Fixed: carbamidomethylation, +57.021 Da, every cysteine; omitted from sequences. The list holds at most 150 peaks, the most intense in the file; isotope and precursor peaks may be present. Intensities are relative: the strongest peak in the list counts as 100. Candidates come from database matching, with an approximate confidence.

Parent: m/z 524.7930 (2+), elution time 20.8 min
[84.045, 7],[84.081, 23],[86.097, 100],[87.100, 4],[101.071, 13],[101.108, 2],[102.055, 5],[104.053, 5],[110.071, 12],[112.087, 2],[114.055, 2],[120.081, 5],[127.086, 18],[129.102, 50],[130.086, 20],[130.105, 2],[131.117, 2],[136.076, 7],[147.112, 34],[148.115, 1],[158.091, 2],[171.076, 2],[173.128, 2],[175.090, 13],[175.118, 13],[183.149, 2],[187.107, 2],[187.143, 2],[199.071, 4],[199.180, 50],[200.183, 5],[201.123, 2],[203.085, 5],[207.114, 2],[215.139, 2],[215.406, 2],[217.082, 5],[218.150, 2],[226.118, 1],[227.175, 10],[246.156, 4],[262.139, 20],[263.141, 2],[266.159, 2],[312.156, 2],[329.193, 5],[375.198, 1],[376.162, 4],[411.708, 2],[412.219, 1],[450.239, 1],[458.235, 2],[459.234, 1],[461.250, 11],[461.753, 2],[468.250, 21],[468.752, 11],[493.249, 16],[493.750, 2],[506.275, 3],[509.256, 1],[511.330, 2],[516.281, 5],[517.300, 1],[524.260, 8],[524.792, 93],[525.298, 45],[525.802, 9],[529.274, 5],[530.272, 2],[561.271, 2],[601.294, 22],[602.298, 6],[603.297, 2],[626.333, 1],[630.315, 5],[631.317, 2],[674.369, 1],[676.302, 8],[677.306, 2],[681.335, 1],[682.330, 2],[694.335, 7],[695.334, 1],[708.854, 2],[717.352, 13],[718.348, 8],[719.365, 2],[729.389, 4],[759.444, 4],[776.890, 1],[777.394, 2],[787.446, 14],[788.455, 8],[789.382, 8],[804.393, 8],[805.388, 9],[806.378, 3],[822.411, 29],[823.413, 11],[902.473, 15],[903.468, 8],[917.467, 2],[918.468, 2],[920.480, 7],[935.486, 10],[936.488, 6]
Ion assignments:
- y1, 147.112
- y2, 262.139
- y6, 822.411
- y6(2+), 411.708
- y7, 935.486
- y7(2+), 468.250
- b2, 227.175
- b4, 511.330
- b6, 787.446
- b7, 902.473
- y1-H2O, 129.102
- y1-NH3, 130.086
- y6-H2O, 804.393
- y6-NH3, 805.388
- a2, 199.180
- precursor-NH3(2+), 516.281
- precursor(2+), 524.792
- immonium E-H2O, 84.045
- immonium K-NH3, 84.081
- immonium L/I, 86.097
- immonium Q, 101.071
- immonium K, 101.108
- immonium E, 102.055
- immonium R-NH3, 112.087
- immonium F, 120.081
- immonium L/I 13C, 87.100
- y1-H2O 13C, 130.105
- y1 13C, 148.115
- a2 13C, 200.183
- y2 13C, 263.141
- y7(2+) 13C, 468.752
- precursor(2+) 13C, 525.298
- precursor(2+) 13C2, 525.802
- b6 13C, 788.455
- y6 13C, 823.413
- y7 13C, 936.488
What it could be:
  IIQRFEDK (good)
Modified residues: none; Calculated monoisotopic mass: 1047.5713 Da; Bond coverage: 5 of 7; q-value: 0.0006; Source protein: Nucleoside diphosphate kinase (A0A7M7GFR3); Residues: 105-112; Taxon: Nasonia vitripennis; Observed mass: 1047.571 Da

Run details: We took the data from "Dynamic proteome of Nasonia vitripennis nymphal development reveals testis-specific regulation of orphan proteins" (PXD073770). Taxon: Nasonia vitripennis. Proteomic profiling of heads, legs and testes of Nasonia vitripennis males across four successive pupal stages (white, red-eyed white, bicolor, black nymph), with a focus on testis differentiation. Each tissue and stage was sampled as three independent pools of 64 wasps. Digestion enzyme: trypsin. Spectra from Q Exactive HF.